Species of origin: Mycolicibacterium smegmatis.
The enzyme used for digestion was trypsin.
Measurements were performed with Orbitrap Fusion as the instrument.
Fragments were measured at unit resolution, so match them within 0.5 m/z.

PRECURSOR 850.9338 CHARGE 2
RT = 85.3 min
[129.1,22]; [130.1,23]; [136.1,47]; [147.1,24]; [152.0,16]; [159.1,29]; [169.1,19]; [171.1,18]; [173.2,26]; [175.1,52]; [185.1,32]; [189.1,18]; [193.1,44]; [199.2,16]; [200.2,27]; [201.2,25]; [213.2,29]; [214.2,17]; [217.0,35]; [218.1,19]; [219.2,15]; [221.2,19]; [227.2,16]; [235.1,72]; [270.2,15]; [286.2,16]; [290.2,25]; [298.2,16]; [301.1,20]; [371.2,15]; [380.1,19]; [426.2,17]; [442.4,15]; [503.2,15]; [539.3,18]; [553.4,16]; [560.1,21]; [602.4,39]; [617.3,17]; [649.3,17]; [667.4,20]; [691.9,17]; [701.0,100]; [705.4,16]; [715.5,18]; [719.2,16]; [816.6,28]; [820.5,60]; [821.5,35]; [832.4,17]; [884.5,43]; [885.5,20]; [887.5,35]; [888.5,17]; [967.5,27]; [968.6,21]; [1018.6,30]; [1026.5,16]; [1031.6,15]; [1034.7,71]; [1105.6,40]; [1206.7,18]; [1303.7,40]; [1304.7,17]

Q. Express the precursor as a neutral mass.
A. (m/z − 1.00728) × 2 = 1699.853 Da.

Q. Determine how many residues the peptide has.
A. 18 residues in total.

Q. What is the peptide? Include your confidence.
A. EGGGPPTAFATIGALADR (confidence 0.99)

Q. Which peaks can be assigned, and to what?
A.
ion	m/z
y1 +R	175.1
y2 +D	290.2
y6	602.4
y7 +I	715.5
y8 +T	816.6
y9 +A	887.5
y10 +F	1034.7
y11 +A	1105.6
y11 2+	553.4
y12 +T	1206.7
y13 +P	1303.7
y14 2+ +P	701.0
b4	301.1
b8	667.4
b2-H2O	169.1
b5-H2O	380.1
b8-H2O	649.3
a2	159.1
y9 isotope	888.5
y13 isotope	1304.7